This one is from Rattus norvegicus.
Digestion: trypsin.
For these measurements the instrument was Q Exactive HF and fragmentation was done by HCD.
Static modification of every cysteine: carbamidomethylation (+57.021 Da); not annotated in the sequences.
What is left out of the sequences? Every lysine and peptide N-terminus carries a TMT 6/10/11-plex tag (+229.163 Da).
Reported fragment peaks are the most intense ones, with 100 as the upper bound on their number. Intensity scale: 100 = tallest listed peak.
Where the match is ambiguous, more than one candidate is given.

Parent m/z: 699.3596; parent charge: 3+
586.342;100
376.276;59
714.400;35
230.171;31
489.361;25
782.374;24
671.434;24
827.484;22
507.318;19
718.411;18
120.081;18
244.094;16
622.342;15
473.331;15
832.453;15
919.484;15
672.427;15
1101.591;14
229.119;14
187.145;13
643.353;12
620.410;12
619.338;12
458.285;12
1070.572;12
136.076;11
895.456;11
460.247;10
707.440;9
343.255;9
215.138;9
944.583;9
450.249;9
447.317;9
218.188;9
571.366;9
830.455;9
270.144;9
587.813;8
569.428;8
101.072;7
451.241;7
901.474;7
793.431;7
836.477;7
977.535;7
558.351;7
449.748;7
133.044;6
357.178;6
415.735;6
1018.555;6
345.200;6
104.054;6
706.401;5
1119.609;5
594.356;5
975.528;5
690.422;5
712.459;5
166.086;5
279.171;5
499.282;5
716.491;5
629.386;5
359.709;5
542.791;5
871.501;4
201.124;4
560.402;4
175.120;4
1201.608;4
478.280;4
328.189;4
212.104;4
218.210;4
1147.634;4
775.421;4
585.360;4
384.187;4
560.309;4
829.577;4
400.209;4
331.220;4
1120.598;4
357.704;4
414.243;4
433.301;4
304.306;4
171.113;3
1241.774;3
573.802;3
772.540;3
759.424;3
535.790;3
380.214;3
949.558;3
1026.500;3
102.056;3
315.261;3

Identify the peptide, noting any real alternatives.
IANDAIQDMLCDMK
Assignment confidence: 99%

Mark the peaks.
376.276 (y1) | 714.400 (b5) | 230.171 (whole tag) | 782.374 (y4) | 827.484 (b6) | 507.318 (y2) | 622.342 (y3) | 1070.572 (b8) | 895.456 (y5) | 343.255 (b1) | 101.072 (imm Q) | 133.044 (imm C(cam)) | 357.178 (IQD internal) | 104.054 (imm M) | 1201.608 (b9) | 1026.500 (y6) | 315.261 (a1)

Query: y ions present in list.
y1, y2, y3, y4, y5 and y6.

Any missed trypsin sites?
Count: 0.

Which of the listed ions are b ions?
b1, b5, b6, b8 and b9.

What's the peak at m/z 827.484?
You are looking at b6 at m/z 827.484, which corresponds to the first 6 residues (IANDAI), charge 1+.